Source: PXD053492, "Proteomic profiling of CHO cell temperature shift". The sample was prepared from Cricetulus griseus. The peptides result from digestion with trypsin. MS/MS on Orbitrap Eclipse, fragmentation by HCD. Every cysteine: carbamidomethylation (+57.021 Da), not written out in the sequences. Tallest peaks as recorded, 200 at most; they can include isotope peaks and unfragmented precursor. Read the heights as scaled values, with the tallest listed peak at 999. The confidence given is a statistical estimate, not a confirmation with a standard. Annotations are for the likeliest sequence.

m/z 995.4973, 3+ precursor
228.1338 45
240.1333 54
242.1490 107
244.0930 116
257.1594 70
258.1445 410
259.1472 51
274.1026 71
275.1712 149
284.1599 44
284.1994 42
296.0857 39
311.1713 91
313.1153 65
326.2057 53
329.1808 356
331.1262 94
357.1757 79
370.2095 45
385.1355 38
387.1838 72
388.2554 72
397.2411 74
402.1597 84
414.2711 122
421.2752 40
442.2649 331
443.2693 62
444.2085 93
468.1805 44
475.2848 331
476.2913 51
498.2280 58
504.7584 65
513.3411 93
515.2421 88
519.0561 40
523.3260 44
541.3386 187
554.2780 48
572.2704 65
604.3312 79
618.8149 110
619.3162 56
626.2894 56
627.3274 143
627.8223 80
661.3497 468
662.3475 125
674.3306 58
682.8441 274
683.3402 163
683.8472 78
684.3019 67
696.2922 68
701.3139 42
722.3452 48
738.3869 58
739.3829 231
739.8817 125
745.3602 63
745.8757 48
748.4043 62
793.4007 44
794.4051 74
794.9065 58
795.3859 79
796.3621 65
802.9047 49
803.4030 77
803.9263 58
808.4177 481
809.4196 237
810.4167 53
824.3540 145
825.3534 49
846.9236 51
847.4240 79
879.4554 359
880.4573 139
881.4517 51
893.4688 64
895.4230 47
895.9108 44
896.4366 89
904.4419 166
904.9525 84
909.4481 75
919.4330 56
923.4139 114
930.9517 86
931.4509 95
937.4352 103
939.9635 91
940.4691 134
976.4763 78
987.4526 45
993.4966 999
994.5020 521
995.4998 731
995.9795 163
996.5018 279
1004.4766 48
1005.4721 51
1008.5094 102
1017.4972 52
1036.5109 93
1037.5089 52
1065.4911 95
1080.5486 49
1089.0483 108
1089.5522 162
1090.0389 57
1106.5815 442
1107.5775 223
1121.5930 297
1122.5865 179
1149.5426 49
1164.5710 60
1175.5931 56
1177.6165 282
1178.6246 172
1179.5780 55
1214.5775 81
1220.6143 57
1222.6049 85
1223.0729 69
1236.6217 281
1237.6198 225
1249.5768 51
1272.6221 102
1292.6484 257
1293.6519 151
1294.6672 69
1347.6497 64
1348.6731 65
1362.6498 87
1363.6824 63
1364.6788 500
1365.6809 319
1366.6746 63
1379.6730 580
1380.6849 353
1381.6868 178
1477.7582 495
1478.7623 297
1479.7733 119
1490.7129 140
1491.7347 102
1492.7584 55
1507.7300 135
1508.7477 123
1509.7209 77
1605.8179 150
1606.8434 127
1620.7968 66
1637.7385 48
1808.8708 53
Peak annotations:
275.1712: y2
388.2554: y3
475.2848: y4
604.3312: y5
661.3497: y6
808.4177: y7
879.4554: y8
993.4966: y9
1106.5815: y10
1177.6165: y11
1292.6484: y12
1379.6730: y13
1507.7300: y14
258.1445: b3
329.1808: b4
442.2649: b5
541.3386: b6
1008.5094: b10
504.7584: b10++
1121.5930: b11
1236.6217: b12
618.8149: b12++
1364.6788: b13
682.8441: b13++
1477.7582: b14
739.3829: b14++
1605.8179: b15
803.4030: b15++
846.9236: b16++
904.4419: b17++
939.9635: b18++
1089.0483: b21++
257.1594: y2-H2O
976.4763: y9-NH3
1089.5522: y10-NH3
1362.6498: y13-NH3
1490.7129: y14-NH3
745.3602: y14-H2O++
240.1333: b3-H2O
311.1713: b4-H2O
523.3260: b6-H2O
1347.6497: b13-NH3
674.3306: b13-NH3++
794.4051: b15-H2O++
930.9517: b18-H2O++
414.2711: a5
513.3411: a6
995.4998: p+++
228.1338: internal IN
242.1490: internal QL
244.0930: internal DQ
274.1026: internal SDA
313.1153: internal QSD-H2O
331.1262: internal QSD
357.1757: internal IDQ
370.2095: internal QLQ
387.1838: internal SDAI
402.1597: internal QSDA
444.2085: internal LQSD
468.1805: internal SQHD
259.1472: b3 iso1
443.2693: b5 iso1
476.2913: y4 iso1
619.3162: b12++ iso1
662.3475: y6 iso1
683.3402: b13++ iso1
683.8472: b13++ iso2
739.8817: b14++ iso1
794.9065: b15-H2O++ iso1
809.4196: y7 iso1
810.4167: y7 iso2
847.4240: b16++ iso1
880.4573: y8 iso1
931.4509: b18-H2O++ iso1
940.4691: b18++ iso1
994.5020: y9 iso1
1107.5775: y10 iso1
1122.5865: b11 iso1
1178.6246: y11 iso1
1237.6198: b12 iso1
1293.6519: y12 iso1
1365.6809: b13 iso1
1366.6746: b13 iso2
1380.6849: y13 iso1
1381.6868: y13 iso2
1478.7623: b14 iso1
1479.7733: b14 iso2
Interpretation: SGLALVSQHDIDQLQSDAINAFGESLQK
Reliability: very high
Not ruled out: none in contention
Modifications: none
Error: -6.2 ppm
Share of listed intensity explained: 76%
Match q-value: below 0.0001